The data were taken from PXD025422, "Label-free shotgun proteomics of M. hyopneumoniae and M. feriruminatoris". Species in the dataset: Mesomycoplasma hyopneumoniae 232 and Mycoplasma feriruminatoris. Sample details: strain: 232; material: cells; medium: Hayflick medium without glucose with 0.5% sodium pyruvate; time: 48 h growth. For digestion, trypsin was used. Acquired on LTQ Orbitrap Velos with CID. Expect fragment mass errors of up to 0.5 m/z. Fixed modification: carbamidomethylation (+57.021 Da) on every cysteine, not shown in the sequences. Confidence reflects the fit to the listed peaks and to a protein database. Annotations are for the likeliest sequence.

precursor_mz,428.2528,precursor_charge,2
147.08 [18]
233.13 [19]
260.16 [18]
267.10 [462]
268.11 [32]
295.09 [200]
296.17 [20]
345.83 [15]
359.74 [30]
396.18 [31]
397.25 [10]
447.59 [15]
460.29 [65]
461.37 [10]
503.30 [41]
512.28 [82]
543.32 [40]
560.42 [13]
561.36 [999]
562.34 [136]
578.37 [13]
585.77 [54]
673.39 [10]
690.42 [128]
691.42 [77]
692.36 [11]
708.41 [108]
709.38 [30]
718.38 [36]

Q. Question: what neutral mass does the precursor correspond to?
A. The neutral mass is 854.491 Da, from (m/z − 1.00728) × 2.

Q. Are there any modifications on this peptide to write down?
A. Modifications to report: none.

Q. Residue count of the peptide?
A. 7 residues.

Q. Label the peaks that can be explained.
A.
147.08,y1
260.16,y2
267.10,a2
295.09,b2
396.18,b3
397.25,b3 isotope
460.29,y4
461.37,y4 isotope
543.32,y5-18
561.36,y5
562.34,y5 isotope
690.42,y6-18
708.41,y6
709.38,b6

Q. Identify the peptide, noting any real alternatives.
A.
  FFTSILK: 99%